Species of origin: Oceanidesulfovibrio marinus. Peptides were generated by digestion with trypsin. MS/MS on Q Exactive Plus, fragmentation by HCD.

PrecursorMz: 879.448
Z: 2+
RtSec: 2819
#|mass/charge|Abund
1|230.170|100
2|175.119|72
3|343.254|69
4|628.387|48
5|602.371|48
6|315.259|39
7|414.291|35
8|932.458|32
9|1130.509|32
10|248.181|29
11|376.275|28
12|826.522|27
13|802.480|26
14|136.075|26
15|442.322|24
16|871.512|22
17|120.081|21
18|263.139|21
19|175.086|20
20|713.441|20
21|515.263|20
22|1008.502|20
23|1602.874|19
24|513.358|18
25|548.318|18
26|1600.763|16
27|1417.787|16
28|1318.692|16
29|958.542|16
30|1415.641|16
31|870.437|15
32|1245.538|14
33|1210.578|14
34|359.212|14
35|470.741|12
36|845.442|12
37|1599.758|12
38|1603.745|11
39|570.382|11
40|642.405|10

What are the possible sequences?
{"[TMT6plex]-LAVDC[Carbamidomethyl]GYW[Oxidation]PLYR": "90%"}

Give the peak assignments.
y1 175.12 | y4 548.32 | y8 1130.51 | y9 1245.54 | y11 1415.64 | b1 343.25 | b2 414.29 | b3 513.36 | b4 628.39 | b6 845.44 | b7 1008.50 | b8 1210.58 | a1 315.26 | precursor-18^2+ 870.44 | imm(Y) 136.08 | whole tag 230.17

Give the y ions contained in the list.
y1, y4, y8, y9 and y11.